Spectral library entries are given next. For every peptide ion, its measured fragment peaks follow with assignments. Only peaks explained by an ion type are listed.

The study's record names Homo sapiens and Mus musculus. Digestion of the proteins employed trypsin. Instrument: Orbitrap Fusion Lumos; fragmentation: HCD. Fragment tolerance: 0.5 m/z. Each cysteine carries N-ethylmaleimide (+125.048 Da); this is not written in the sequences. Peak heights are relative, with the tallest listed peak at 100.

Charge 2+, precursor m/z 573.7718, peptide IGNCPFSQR
120.07 16 Imm-F
143.18 10 a2
171.16 18 b2
175.17 16 y1
285.15 25 b3
303.19 13 y2
390.24 14 y3
431.95 17 y6++
537.25 12 y4
617.30 10 y5-NH3
634.35 100 y5
635.31 32 y5 isotope
862.51 31 y6
863.44 13 y6 isotope
976.52 18 y7
1016.43 15 y8-NH3
1017.45 11 y8-NH3 isotope
1033.46 70 y8
1034.51 37 y8 isotope
Chance of being right: 99%

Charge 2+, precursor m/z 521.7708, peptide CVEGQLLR
158.12 8 y1-NH3
175.17 23 y1
201.15 11 a1
288.23 24 y2
300.18 41 a2
328.12 8 b2
401.34 20 y3
457.16 10 b3
529.36 12 y4
586.37 48 y5
697.44 42 y6-H2O
715.43 100 y6
716.38 47 y6 isotope
755.28 6 b6
814.52 6 y7
Chance of being right: 99%